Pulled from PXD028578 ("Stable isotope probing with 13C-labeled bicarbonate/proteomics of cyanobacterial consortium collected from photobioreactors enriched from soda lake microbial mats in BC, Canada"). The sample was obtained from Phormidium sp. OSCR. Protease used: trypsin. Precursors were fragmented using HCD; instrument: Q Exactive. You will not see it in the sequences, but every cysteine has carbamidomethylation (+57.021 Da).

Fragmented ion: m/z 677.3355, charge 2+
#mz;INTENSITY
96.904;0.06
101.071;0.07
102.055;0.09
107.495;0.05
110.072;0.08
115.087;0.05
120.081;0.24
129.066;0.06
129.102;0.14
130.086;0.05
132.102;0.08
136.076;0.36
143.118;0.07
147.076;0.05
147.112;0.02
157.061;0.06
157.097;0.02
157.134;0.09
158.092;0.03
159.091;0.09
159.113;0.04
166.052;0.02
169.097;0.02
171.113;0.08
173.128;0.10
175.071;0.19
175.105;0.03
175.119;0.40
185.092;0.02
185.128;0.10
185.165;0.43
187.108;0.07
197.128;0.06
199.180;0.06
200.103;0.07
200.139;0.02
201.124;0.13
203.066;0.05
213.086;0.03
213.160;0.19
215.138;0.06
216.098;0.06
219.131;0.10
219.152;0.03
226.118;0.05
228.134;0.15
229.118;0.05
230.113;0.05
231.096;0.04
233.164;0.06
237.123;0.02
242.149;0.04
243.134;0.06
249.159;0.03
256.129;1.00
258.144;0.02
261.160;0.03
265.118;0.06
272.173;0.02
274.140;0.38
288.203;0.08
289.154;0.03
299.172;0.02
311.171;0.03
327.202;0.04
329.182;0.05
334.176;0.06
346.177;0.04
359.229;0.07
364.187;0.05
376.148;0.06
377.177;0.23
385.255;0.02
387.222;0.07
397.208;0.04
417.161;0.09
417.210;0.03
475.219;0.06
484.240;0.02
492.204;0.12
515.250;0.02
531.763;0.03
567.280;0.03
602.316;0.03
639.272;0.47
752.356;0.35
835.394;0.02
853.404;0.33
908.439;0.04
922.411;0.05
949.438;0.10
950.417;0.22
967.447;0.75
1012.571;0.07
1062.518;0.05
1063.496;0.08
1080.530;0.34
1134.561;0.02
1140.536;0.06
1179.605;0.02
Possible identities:
1) SSVINTLFDSDR | 0.99
PTMs: none
Chemical formula: C57H92N16O22
Calculated monoisotopic mass: 1352.6572 Da
Precursor error: -0.6 ppm
Neutral mass: 1352.656 Da
Assignments:
256.13 b3-H2O
967.45 y8
639.27 y5
185.17 int(VI-CO)
175.12 y1
274.14 b3
752.36 y6
1080.53 y9
853.40 y7
120.08 imm. F
377.18 y3
950.42 y8-NH3
213.16 int(VI)
175.07 b2
228.13 int(IN)
492.20 y4
949.44 y8-H2O
1063.50 y9-NH3
187.11 int(SV)
359.23 a4
387.22 b4
157.06 b2-H2O
233.16 int(LF-CO)
475.22 y8-H2O²⁺
216.10 int(NT)
215.14 int(TL)
197.13 int(TL-H2O)
203.07 int(DS)
329.18 int(INT)
1062.52 y9-H2O
147.08 a2
327.20 int(VIN)
159.11 int(SV-CO)
531.76 y9-H2O²⁺
602.32 b6
311.17 int(INT-H2O)
261.16 int(LF)
158.09 y1-NH3
200.14 int(IN-CO)
484.24 b5-NH3
1179.61 y10
835.39 y7-H2O
169.10 int(SV-H2O)